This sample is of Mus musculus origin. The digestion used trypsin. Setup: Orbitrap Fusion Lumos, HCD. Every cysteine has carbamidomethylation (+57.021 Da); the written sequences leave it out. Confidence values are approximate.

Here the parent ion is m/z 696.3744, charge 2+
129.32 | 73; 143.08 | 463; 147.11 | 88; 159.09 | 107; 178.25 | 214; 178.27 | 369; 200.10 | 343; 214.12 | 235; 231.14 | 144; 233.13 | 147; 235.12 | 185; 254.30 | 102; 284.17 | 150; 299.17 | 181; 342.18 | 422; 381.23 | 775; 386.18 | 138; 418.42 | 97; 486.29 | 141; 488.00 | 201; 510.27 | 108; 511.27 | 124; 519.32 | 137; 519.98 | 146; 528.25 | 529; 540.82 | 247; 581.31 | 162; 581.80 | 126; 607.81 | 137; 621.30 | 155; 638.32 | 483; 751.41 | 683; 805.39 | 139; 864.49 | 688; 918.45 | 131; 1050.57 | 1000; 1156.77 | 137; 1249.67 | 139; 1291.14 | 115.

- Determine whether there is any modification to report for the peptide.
  Yes, the following: carbamylation on the N-terminus.

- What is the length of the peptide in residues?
  Residues: 11.

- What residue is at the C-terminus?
  Lysine, symbol K.

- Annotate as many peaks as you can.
  147.11 = y1 +K | 284.17 = y2 +H | 381.23 = y3 +P | 510.27 = y4 +E | 638.32 = y5 +Q | 751.41 = y6 +I | 864.49 = y7 +L | 1050.57 = y8 +W | 1249.67 = y10 +AQ | 143.08 = b1 +[Carbamyl]-V | 214.12 = b2 +A | 342.18 = b3 +Q | 528.25 = b4 +W | 621.30 = y5-NH3 | 581.31 = y9-NH3^2 | 200.10 = internal AQ | 235.12 = internal PH | 386.18 = internal AQW | 159.09 = W immonium

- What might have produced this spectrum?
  {"[Carbamyl]-VAQWLIQEPHK": "highly likely, 90%"}

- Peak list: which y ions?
  y1, y2, y3, y4, y5, y6, y7, y8 and y10.

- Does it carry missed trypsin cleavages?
  No, none.

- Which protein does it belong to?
  Adenosine kinase (Adk, P55264), residues 88 to 98.

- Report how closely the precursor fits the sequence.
  The theoretical value, m/z 696.3751, yields a relative error of -1.1 ppm.